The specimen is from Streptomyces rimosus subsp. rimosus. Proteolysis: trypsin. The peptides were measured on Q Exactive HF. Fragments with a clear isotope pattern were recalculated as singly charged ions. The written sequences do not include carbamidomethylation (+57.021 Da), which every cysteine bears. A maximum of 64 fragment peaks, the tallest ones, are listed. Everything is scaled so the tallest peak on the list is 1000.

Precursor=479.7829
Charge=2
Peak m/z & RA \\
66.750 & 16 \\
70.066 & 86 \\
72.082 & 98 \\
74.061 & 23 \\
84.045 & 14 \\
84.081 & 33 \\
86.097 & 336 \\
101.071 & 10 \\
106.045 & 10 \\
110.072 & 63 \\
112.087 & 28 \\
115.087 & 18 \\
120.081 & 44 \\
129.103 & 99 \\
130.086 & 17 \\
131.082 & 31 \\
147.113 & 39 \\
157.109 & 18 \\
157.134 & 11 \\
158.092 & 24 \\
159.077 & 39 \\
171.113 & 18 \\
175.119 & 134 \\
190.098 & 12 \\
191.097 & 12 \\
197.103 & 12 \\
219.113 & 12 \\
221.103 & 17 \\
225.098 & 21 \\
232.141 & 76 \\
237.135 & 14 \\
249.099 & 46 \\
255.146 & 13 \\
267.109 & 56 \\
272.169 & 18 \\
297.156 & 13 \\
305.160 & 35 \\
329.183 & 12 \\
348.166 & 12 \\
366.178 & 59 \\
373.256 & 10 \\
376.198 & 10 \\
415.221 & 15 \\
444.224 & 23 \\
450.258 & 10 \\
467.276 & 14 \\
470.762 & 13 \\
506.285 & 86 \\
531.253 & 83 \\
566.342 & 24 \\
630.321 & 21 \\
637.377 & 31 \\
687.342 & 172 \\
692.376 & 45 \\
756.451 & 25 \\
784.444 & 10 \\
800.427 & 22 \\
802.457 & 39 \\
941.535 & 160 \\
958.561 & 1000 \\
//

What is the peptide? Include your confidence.
RGGPVVAFR
Reliability: confident

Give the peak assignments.
parent+ 958.561
y1+ 175.119
imm V 72.082
imm P 70.066
imm F 120.081
y8+ 802.457
y2-NH3+ 305.160
b7+ 637.377
imm R-NH3 112.087
a8+ 756.451
y1-NH3+ 158.092
b6+ 566.342
y1-H2O+ 157.109
b5+ 467.276
b2-NH3+ 197.103
b8+ 784.444
y3-NH3+ 376.198

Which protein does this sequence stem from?
histidine kinase (barA1, A0ABY3YRU7), residues 1029 to 1037.